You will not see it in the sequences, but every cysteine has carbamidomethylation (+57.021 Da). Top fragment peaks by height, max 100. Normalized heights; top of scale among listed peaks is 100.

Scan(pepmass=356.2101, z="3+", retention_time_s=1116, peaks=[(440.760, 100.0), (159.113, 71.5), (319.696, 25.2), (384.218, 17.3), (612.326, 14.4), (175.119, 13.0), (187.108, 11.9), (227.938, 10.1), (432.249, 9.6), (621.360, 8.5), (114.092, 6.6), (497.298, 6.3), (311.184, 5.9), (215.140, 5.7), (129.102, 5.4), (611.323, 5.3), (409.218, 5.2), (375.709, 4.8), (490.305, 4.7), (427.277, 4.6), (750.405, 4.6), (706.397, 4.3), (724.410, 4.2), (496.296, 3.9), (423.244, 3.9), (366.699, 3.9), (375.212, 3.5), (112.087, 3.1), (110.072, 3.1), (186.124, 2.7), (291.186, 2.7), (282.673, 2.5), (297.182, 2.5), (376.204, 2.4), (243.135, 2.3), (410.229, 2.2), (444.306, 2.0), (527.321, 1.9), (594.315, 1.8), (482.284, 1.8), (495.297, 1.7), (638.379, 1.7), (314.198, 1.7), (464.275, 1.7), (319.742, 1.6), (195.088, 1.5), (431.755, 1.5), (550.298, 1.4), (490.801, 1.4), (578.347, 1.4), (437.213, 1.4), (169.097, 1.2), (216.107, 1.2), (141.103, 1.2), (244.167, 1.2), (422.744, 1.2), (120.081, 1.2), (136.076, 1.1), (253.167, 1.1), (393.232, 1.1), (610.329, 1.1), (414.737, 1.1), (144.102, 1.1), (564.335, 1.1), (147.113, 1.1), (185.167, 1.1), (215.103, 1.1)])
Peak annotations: y1 +R 175.119; y3 +LR 444.306; y4^2 +H 291.186; y5 +G 638.379; y5^2 319.696; y6^2 +E 384.218; y7^2 +L 440.760; b2 +SV 187.108; y2-17 314.198; y3-17 427.277; y4-17 564.335; y4-17^2 282.673; y5-17 621.360; y5-17^2 311.184; y6-17 750.405; y6-18^2 375.212; y6-17^2 375.709; y7-18^2 431.755; y7-17^2 432.249; b2-18 169.097; a2 159.113; int GH 195.088; int LE-28 215.140; int LE 243.135; int LEGH 437.213; int GHLR 464.275; imm H 110.072; imm R-17 112.087
Best candidate: SVLEGHLRR - almost certain
PTMs: none
Elemental formula: C45H79N17O13
Precursor mass error: +3.9 ppm
Matched intensity: 73%
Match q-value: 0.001
Measured neutral mass: 1065.608 Da

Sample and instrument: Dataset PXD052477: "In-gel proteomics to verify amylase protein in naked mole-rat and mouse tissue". Species listed for the study: Mus musculus and Heterocephalus glaber. Sample details: extract: in-gel tryptic digest. The digesting enzyme was trypsin. How were the spectra acquired? On Orbitrap Exploris 480, using HCD.